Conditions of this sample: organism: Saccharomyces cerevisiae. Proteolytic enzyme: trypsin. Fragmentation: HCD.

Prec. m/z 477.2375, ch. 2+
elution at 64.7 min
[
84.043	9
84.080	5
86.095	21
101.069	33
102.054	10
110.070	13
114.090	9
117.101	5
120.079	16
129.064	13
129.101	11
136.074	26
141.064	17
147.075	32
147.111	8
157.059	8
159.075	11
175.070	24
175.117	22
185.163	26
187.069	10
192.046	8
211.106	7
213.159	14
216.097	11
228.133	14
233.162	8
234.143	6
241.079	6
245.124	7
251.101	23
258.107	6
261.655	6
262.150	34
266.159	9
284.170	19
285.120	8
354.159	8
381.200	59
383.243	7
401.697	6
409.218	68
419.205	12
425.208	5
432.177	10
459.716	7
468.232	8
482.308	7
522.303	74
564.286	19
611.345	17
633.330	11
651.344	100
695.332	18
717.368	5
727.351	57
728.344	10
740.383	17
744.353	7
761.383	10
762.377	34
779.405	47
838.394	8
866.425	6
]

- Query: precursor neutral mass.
  Subtract 1.00728 from the m/z and multiply the result by 2: 952.460 Da.

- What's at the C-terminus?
  Arginine, symbol R.

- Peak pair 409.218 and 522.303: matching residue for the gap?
  A difference of 113.085 is observed; it matches leucine or isoleucine (L/I), residue mass 113.084.

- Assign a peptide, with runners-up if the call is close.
  SSQELFSR (prob. 99%)

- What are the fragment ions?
  y1 at 175.117, y2 at 262.150, y3 at 409.218, y4 at 522.303, y4^2 at 261.655, y5 at 651.344, y6 at 779.405, y7 at 866.425, b2 at 175.070, b4 at 432.177, y2-17 at 245.124, y5-18 at 633.330, y6-18 at 761.383, y6-17 at 762.377, y6-18^2 at 381.200, y7-17^2 at 425.208, b2-18 at 157.059, b3-18 at 285.120, a2 at 147.075, precursor-18^2 at 468.232, internal SQ at 216.097, internal QE at 258.107, Imm-E-18 at 84.043, Imm-L/I at 86.095, Imm-Q at 101.069, Imm-E at 102.054, Imm-F at 120.079